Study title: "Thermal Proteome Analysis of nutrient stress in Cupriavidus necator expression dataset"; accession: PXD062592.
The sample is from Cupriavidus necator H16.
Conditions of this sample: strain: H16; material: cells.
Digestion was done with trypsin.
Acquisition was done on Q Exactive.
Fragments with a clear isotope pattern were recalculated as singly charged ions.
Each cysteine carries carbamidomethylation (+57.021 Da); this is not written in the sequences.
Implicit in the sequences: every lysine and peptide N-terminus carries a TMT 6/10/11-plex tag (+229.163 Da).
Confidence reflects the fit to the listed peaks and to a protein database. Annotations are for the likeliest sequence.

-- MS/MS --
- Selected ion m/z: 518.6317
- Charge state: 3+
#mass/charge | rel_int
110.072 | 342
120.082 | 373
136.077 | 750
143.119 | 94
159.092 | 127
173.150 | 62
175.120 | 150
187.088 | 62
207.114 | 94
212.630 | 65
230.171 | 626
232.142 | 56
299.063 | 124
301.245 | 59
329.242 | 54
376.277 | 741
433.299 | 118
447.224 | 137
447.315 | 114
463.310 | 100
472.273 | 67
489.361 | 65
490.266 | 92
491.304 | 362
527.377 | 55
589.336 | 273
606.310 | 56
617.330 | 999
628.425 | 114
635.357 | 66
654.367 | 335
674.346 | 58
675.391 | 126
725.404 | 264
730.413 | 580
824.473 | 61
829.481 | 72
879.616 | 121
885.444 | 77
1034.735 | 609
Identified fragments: {"136.077": "immonium Y", "230.171": "whole tag", "376.277": "y1", "447.224": "b2", "490.266": "a3", "491.304": "y2", "589.336": "a4", "617.330": "b4", "654.367": "y3", "725.404": "y4", "730.413": "b5", "824.473": "y5", "829.481": "b6"}
Sequences that fit:
1) GCAVLVAYDK [confident]
Formula: C64[13C]8H118N14[15N]2O19S
Calculated mass: 1552.8689 Da
Precursor mass error: +2.8 ppm
Backbone bonds with an ion: 7 of 9
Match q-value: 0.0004
Taxon: Cupriavidus necator
Measured neutral mass: 1552.873 Da